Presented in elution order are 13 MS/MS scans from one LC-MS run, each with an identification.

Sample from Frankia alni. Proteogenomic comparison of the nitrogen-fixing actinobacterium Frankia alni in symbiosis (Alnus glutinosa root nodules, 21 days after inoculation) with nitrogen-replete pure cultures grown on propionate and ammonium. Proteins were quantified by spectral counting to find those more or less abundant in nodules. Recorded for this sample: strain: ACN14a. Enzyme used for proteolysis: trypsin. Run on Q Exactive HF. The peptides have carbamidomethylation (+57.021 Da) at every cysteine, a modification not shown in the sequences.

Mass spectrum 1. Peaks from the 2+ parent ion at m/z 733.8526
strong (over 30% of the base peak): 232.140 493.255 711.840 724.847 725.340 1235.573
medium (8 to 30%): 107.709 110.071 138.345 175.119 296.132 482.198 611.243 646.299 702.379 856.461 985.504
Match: TGHADEPERLEGR 90%
Calculated monoisotopic mass: 1465.6910 Da | Matched intensity: 80% | Order not fixed by the main ion series: T1-H3, A4-D5, P7-E11
Assigned peaks:
175.119	y1
232.140	y2
856.461	y7
985.504	y8
493.255	y8 2+
296.132	b3
482.198	b5
611.243	b6
1235.573	b11
646.299	y11-NH3 2+
724.847	precursor-H2O 2+
725.340	precursor-NH3 2+
110.071	immonium H

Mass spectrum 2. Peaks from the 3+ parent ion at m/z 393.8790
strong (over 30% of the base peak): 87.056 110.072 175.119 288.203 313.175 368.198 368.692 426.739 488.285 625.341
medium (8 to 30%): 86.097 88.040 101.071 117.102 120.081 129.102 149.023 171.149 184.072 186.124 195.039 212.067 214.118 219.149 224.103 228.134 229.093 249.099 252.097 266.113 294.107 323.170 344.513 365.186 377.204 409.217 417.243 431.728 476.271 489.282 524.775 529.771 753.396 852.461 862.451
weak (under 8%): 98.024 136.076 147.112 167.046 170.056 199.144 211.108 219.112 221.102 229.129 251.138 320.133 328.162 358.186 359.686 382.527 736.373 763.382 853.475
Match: NNVVQHAELR 99%
Calculated monoisotopic mass: 1178.6156 Da | Matched intensity: 68% | Order not fixed by the main ion series: none
Assigned peaks:
175.119	y1
288.203	y2
417.243	y3
488.285	y4
625.341	y5
313.175	y5 2+
753.396	y6
377.204	y6 2+
852.461	y7
426.739	y7 2+
476.271	y8 2+
229.093	b2
328.162	b3
763.382	b7
736.373	y6-NH3
368.198	y6-H2O 2+
368.692	y6-NH3 2+
524.775	y9-NH3 2+
212.067	b2-NH3
409.217	b4-H2O
87.056	a1
171.149	internal VV-CO
186.124	internal NV-CO
199.144	internal VV
214.118	internal NV
228.134	internal VQ
86.097	immonium L/I
101.071	immonium Q
110.072	immonium H

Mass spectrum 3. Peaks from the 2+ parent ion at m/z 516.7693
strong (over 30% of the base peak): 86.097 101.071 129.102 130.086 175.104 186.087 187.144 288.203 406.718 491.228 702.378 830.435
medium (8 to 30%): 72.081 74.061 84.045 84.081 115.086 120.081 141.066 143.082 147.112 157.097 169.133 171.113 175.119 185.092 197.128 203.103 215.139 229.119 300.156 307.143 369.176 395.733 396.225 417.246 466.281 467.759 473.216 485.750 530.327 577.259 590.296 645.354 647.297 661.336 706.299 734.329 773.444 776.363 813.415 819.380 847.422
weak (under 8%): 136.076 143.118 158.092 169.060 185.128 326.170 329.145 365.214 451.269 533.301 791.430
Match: TTQGDIEIR 99%
Calculated monoisotopic mass: 1031.5247 Da | Matched intensity: 48% | Order not fixed by the main ion series: none
Assigned peaks:
175.119	y1
288.203	y2
417.246	y3
530.327	y4
645.354	y5
702.378	y6
830.435	y7
203.103	b2
158.092	y1-NH3
813.415	y7-NH3
406.718	y7-H2O 2+
185.092	b2-H2O
74.061	a1
175.104	a2
186.087	internal QG
229.119	internal DI
84.045	immonium E-H2O
86.097	immonium L/I
101.071	immonium Q

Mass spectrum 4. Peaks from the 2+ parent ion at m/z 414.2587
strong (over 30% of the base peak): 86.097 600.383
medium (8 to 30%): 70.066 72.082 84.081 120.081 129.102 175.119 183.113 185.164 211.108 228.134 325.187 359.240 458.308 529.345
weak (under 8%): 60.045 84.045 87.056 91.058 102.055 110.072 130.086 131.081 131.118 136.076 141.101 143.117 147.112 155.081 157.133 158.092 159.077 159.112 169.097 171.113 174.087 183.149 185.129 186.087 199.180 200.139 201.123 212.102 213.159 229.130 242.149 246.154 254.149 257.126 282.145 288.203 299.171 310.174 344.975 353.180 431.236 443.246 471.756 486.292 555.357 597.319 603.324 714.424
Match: LNAAVIAR 99%
Calculated monoisotopic mass: 826.5025 Da | Matched intensity: 68% | Order not fixed by the main ion series: none
Assigned peaks:
175.119	y1
246.154	y2
359.240	y3
458.308	y4
529.345	y5
600.383	y6
714.424	y7
228.134	b2
299.171	b3
158.092	y1-NH3
229.130	y2-NH3
211.108	b2-NH3
282.145	b3-NH3
353.180	b4-NH3
200.139	a2
143.117	internal AV-CO
157.133	internal IA-CO
171.113	internal AV
185.129	internal IA
185.164	internal VI-CO
186.087	internal NA
213.159	internal VI
242.149	internal AAV
257.126	internal NAA
72.082	immonium V
86.097	immonium L/I
87.056	immonium N

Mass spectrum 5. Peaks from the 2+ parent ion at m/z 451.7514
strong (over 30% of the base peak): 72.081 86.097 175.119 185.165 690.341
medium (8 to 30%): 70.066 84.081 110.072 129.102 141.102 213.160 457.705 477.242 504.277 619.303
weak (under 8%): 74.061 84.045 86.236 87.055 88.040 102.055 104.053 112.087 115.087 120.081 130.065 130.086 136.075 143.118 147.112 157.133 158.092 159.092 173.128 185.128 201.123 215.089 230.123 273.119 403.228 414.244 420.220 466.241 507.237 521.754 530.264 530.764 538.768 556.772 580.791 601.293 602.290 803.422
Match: VLADTLDR 99%
Calculated monoisotopic mass: 901.4869 Da | Matched intensity: 70% | Order not fixed by the main ion series: L6-D7
Assigned peaks:
175.119	y1
403.228	y3
504.277	y4
619.303	y5
690.341	y6
803.422	y7
213.160	b2
158.092	y1-NH3
273.119	y2-NH3
601.293	y5-H2O
185.165	a2
157.133	internal LA-CO
185.128	internal LA
72.081	immonium V
74.061	immonium T
86.097	immonium L/I
88.040	immonium D
112.087	immonium R-NH3

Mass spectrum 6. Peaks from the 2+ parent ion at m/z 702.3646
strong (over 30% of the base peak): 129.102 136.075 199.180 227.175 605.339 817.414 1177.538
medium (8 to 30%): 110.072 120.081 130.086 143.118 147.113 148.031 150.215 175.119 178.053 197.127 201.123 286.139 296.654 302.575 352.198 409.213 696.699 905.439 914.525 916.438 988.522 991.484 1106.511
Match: LLADSSPDPVYAR 99%
Calculated monoisotopic mass: 1402.7092 Da | Matched intensity: 57% | Order not fixed by the main ion series: P7-D8, P9-V10, Y11-A12
Assigned peaks:
175.119	y1
409.213	y3
605.339	y5
817.414	y7
991.484	y9
1106.511	y10
1177.538	y11
227.175	b2
199.180	a2
197.127	internal PV
136.075	immonium Y

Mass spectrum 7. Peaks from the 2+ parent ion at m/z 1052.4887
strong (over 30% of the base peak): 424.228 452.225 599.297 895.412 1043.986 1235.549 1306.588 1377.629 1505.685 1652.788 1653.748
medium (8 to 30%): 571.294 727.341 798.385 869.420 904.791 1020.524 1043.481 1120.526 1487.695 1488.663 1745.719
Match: SGVAHFQAADETECLELAR 90%
Calculated monoisotopic mass: 2102.9691 Da | Matched intensity: 81% | Order not fixed by the main ion series: S1-A4, E11-E16, L17-R19
Assigned peaks:
1120.526	y9
1235.549	y10
1306.588	y11
1377.629	y12
1505.685	y13
895.412	y15 2+
452.225	b5
599.297	b6
727.341	b7
798.385	b8
869.420	b9
1745.719	b16
1487.695	y13-H2O
1488.663	y13-NH3
424.228	a5
571.294	a6
1043.481	precursor-H2O 2+
1043.986	precursor-NH3 2+

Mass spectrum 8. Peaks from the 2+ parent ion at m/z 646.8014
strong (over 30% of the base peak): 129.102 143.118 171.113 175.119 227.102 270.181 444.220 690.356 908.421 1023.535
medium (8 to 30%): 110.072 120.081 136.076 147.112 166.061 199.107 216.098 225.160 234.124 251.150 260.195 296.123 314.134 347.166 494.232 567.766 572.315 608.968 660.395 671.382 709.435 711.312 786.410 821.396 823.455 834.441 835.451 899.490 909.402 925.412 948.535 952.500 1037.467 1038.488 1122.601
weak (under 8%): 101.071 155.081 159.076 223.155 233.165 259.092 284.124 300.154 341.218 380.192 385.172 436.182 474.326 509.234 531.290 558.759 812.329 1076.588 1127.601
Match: TGPESMPVFGDR 99%
Calculated monoisotopic mass: 1291.5867 Da | Matched intensity: 29% | Order not fixed by the main ion series: T1-G2, P7-V8, G10-D11
Assigned peaks:
175.119	y1
347.166	y3
494.232	y4
690.356	y6
821.396	y7
908.421	y8
1037.467	y9
567.766	y10 2+
159.076	b2
385.172	b4
558.759	y10-H2O 2+
284.124	internal GPE
296.123	internal PES-H2O
314.134	internal PES
120.081	immonium F

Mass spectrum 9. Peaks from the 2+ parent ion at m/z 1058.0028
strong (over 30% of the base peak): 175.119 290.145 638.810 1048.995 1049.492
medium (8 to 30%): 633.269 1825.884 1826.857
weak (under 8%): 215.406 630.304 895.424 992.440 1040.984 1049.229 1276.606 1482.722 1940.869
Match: QLYVGYDQRPYVPMDDR 90%
Calculated monoisotopic mass: 2113.9891 Da | Matched intensity: 90% | Order not fixed by the main ion series: Q1-D7, Q8-R9, P10-V12, P13-D15
Assigned peaks:
175.119	y1
290.145	y2
633.269	y5
992.440	y8
1276.606	y10
638.810	y10 2+
1482.722	b12
1825.884	b15
1940.869	b16
630.304	y10-NH3 2+
1048.995	precursor-H2O 2+
1049.492	precursor-NH3 2+

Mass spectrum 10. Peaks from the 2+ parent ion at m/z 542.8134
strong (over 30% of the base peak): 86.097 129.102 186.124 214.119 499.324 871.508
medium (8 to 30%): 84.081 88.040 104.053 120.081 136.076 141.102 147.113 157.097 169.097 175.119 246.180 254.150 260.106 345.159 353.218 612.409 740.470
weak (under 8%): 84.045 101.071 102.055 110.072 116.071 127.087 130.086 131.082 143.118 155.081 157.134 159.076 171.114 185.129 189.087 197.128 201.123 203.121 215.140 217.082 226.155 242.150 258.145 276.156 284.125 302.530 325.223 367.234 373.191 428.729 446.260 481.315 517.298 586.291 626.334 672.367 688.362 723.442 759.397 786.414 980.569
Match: NVMQIPGVVK 99%
Calculated monoisotopic mass: 1083.6111 Da | Matched intensity: 72% | Order not fixed by the main ion series: N1-V2, P6-V8
Assigned peaks:
147.113	y1
246.180	y2
499.324	y5
612.409	y6
740.470	y7
871.508	y8
214.119	b2
345.159	b3
129.102	y1-H2O
130.086	y1-NH3
723.442	y7-NH3
186.124	a2
127.087	internal PG-CO
155.081	internal PG
157.097	internal GV
242.150	internal QI
254.150	internal PGV
260.106	internal MQ
353.218	internal PGVV
367.234	internal IPGV
373.191	internal MQI
84.045	immonium Q-NH3
84.081	immonium K-NH3
86.097	immonium L/I
101.071	immonium Q
104.053	immonium M

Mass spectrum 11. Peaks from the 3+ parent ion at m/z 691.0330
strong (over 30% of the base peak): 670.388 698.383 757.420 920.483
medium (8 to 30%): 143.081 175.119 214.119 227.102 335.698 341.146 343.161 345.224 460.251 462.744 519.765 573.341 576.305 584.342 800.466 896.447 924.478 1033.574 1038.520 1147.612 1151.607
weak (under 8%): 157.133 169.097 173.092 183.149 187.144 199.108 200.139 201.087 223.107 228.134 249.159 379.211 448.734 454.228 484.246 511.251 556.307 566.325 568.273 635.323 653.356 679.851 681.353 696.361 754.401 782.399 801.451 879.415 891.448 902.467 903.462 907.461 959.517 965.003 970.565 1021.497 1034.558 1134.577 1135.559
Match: AAAEKINPENLYSPLDAVR 99%
Calculated monoisotopic mass: 2070.0746 Da | Matched intensity: 86% | Order not fixed by the main ion series: K5-I6, P8-E9, A17-V18
Assigned peaks:
175.119	y1
345.224	y3
460.251	y4
573.341	y5
670.388	y6
335.698	y6 2+
757.420	y7
379.211	y7 2+
920.483	y8
1033.574	y9
1147.612	y10
965.003	y17 2+
143.081	b2
214.119	b3
343.161	b4
584.342	b6
698.383	b7
924.478	b9
462.744	b9 2+
1038.520	b10
519.765	b10 2+
1151.607	b11
576.305	b11 2+
556.307	y5-NH3
653.356	y6-NH3
902.467	y8-H2O
903.462	y8-NH3
454.228	b5-NH3
566.325	b6-H2O
681.353	b7-NH3
1021.497	b10-NH3
511.251	b10-NH3 2+
1134.577	b11-NH3
173.092	internal AE-CO
199.108	internal PE-CO
200.139	internal IN-CO
201.087	internal AE
227.102	internal PE
228.134	internal IN
341.146	internal NPE

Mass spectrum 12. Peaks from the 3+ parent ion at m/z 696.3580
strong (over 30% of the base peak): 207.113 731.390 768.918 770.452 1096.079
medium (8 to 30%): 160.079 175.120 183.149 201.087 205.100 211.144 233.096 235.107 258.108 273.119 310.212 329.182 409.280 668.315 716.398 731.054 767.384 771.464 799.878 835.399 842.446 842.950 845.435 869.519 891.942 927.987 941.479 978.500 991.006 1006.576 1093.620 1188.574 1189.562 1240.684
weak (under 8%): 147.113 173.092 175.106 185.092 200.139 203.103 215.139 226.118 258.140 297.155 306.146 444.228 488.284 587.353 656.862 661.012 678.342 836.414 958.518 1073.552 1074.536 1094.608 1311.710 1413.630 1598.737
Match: MTGNFPQAFSHVPLVNTAR 99%
Calculated monoisotopic mass: 2086.0418 Da | Matched intensity: 40% | Order not fixed by the main ion series: G3-N4, P6-Q7, P13-A18
Assigned peaks:
175.120	y1
770.452	y7
869.519	y8
1006.576	y9
1093.620	y10
1240.684	y11
1311.710	y12
768.918	y14 2+
842.446	y15 2+
927.987	y17 2+
978.500	y18 2+
233.096	b2
444.228	y4-NH3
205.100	a2
273.119	internal TGN
297.155	internal PQA
306.146	internal AFS
310.212	internal VPL
409.280	internal VPLV
668.315	internal PQAFSH
842.950	y15 2+ 13C

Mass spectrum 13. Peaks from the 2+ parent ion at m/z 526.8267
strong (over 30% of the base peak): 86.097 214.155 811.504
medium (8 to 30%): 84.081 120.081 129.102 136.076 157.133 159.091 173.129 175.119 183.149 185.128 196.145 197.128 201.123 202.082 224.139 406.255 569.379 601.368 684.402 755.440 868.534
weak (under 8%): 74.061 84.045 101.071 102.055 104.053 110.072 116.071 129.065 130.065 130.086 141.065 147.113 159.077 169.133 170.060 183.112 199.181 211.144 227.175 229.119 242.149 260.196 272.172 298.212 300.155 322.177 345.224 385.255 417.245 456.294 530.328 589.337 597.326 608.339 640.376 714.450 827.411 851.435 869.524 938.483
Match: ALIADLALRP 99%
Calculated monoisotopic mass: 1051.6390 Da | Matched intensity: 33% | Order not fixed by the main ion series: A1-L2
Assigned peaks:
116.071	y1
272.172	y2
385.255	y3
456.294	y4
569.379	y5
684.402	y6
755.440	y7
868.534	y8
185.128	b2
298.212	b3
157.133	a2
300.155	internal IAD
86.097	immonium L/I